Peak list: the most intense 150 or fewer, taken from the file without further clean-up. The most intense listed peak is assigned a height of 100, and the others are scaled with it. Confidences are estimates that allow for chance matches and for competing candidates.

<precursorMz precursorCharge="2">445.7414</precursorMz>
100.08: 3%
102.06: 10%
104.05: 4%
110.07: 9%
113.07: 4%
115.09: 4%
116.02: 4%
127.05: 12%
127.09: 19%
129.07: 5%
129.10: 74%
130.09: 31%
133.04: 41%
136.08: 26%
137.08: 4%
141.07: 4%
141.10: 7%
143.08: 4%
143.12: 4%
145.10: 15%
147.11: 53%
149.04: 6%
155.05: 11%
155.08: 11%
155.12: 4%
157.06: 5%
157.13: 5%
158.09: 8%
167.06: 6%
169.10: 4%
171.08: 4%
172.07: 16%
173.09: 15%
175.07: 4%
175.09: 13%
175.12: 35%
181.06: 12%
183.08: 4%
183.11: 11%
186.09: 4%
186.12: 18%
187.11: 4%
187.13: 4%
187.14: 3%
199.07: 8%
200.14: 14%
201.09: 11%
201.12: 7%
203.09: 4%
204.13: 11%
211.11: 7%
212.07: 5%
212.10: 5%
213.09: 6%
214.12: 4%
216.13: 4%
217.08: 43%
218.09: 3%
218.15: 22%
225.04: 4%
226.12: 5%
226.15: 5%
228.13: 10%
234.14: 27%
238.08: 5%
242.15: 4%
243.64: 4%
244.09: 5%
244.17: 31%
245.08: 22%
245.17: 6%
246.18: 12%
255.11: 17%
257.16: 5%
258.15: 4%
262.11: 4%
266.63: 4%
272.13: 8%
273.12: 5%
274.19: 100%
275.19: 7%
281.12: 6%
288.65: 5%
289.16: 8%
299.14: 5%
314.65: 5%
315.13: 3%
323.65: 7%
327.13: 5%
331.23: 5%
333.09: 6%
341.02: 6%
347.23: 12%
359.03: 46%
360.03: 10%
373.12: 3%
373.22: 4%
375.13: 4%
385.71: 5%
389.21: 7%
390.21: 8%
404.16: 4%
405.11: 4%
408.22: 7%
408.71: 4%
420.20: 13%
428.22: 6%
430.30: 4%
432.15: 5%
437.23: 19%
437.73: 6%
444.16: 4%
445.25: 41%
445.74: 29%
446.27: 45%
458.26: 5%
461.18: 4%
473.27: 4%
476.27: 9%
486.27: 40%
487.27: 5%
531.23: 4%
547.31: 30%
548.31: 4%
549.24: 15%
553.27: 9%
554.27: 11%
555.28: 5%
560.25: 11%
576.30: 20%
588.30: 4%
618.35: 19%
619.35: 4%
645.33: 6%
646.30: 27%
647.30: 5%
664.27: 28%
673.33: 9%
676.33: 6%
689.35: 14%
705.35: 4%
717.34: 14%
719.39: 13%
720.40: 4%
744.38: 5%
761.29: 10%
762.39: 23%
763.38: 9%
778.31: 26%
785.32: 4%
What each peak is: y_1 147.11, y_2 218.15, y_3 331.23, y_4 430.30, y_6 705.35, y_7 762.39, b_2 186.12, b_4 461.18, b_5 560.25, b_6 673.33, b_7 744.38, y_1-18 129.10, y_1-17 130.09, y_2-18 200.14, y_2-17 201.12, b_2-17 169.10, prec-17^2 437.23, prec^2 445.74, imm C(cam) 133.04, b_2 iso1 187.13, prec-17^2 iso1 437.73
Ranked matches:
- KGC(+57.02)DVLAK	fairly confident, 90%
Chemical formula: C37H67N11O12S
Monoisotopic mass: 889.4691 Da
Mass error: -1.0 ppm
Share of listed intensity explained: 22%
Bonds covered: 6 of 7
Precursor neutral mass: 889.468 Da

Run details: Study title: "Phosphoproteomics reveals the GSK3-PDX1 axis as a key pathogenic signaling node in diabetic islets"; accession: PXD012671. The study covers Homo sapiens and Mus musculus. Sample details: material: pancreatic islets. The digesting enzyme was trypsin. Data were collected with HCD fragmentation on Q Exactive.